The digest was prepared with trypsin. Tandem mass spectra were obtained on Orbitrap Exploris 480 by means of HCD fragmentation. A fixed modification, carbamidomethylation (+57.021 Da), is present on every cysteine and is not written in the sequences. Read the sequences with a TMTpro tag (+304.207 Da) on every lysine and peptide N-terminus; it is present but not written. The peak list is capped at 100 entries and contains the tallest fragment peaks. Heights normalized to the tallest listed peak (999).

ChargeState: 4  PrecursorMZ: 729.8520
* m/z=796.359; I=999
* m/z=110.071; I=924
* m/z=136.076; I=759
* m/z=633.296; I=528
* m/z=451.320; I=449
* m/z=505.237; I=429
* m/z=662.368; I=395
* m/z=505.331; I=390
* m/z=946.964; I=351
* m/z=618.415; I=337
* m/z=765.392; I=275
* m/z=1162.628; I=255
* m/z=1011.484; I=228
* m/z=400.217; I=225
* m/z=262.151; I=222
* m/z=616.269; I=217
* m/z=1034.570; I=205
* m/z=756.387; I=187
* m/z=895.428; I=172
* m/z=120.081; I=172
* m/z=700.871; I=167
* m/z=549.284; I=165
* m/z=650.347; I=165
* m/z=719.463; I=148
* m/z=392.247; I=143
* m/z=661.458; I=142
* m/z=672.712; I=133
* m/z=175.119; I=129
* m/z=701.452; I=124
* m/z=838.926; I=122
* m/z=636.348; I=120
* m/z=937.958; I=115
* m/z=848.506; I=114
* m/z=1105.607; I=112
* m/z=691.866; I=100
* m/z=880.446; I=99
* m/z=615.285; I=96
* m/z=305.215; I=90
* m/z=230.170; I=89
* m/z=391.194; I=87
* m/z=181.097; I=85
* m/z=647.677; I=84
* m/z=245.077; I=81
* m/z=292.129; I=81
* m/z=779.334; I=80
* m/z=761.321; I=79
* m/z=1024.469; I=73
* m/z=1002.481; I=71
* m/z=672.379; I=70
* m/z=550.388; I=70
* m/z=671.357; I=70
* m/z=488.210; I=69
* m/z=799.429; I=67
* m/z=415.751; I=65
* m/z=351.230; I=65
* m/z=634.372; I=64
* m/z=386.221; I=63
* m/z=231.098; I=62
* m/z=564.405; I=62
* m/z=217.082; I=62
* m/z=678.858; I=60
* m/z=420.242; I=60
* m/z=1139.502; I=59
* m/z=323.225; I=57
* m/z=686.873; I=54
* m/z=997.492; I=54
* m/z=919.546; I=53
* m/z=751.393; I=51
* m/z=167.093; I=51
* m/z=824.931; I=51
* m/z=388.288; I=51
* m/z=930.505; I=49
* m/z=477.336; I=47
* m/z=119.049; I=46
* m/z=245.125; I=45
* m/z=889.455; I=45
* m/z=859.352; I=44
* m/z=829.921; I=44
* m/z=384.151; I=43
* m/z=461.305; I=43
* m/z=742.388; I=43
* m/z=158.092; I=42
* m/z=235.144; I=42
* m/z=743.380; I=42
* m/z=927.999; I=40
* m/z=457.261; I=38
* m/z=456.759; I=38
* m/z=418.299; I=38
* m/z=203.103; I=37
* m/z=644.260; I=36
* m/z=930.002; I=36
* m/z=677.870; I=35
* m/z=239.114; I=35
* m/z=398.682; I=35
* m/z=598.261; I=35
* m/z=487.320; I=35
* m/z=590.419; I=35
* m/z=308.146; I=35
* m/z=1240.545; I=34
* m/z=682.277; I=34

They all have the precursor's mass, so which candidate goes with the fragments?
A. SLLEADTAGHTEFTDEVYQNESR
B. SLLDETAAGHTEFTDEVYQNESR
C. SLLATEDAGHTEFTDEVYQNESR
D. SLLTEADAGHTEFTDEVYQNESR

The answer is D. b and y ions matched: 24 for A, 24 for B, 25 for C and 27 for D.

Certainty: 99%
Peak annotations: imm H (110.071); imm F (120.081); imm Y (136.076); y1-NH3 (158.092); y1 (175.119); int. TE-CO (203.103); int. TD (217.082); int. TE (231.098); int. HT (239.114); int. DE (245.077); y2-NH3 (245.125); y2 (262.151); int. YQ (292.129); whole tag (305.215); y5-H2O^2+ (308.146); y3 (391.194); b1 (392.247); y6^2+ (398.682); a2 (477.336); b2-H2O (487.320); y4-NH3 (488.210); y4 (505.237); b2 (505.331); a3 (590.419); y5-H2O (615.285); y5-NH3 (616.269); b3 (618.415); y5 (633.296); b10^2+ (650.347); b11-H2O^2+ (691.866); b11^2+ (700.871); b4-H2O (701.452); b4 (719.463); b12-H2O^2+ (756.387); b12^2+ (765.392); y6-NH3 (779.334); y6 (796.359); b13-H2O^2+ (829.921); b13^2+ (838.926); b5 (848.506); b14-H2O^2+ (880.446); b14^2+ (889.455); y7 (895.428); b6 (919.546); b15-H2O^2+ (937.958); b15^2+ (946.964); b16-H2O^2+ (1002.481); b16^2+ (1011.484); y8 (1024.469); b7 (1034.570); b8 (1105.607); y9 (1139.502); b9 (1162.628); y10 (1240.545)